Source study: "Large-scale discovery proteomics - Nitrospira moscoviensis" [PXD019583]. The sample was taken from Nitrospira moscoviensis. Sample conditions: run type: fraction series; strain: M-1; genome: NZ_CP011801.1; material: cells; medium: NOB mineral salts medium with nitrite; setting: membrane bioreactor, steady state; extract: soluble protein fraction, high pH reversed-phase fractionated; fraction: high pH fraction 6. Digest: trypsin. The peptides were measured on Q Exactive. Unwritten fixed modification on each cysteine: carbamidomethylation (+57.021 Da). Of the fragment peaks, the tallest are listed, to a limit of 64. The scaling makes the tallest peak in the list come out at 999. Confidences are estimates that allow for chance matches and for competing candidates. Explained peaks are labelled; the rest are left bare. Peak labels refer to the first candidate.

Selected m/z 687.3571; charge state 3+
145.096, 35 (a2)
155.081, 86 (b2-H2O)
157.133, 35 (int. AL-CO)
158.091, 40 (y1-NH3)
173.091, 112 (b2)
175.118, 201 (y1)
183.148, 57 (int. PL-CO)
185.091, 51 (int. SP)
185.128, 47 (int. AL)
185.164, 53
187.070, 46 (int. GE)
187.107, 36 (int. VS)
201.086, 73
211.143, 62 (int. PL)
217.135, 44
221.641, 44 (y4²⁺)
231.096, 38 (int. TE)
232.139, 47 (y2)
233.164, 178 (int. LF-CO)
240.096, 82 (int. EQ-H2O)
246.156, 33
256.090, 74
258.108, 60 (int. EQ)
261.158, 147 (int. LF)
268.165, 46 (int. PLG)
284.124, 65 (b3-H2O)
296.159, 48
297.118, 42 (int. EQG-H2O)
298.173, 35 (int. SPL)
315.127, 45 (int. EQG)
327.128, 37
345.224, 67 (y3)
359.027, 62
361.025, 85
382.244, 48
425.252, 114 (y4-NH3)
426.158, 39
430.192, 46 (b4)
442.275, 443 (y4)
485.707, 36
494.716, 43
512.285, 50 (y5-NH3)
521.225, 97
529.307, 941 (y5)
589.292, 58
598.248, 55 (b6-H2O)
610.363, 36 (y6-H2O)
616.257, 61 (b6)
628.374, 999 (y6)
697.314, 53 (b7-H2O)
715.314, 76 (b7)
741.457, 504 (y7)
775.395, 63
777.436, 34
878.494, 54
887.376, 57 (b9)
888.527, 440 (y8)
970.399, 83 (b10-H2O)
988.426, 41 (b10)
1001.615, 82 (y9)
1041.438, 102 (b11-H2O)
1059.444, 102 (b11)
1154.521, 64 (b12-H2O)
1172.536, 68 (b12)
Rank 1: ATEQGEVGDTALFLVSPLGR
Estimated confidence: near certain
Runners-up: none found
Modified residues: none
Monoisotopic mass: 2059.0586 Da
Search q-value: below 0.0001
From protein: Enoyl-[acyl-carrier-protein] reductase [NADH] (fabI, A0A0K2G6S1)
Residues: 217-236
Taxon: Nitrospira moscoviensis
Neutral mass: 2059.049 Da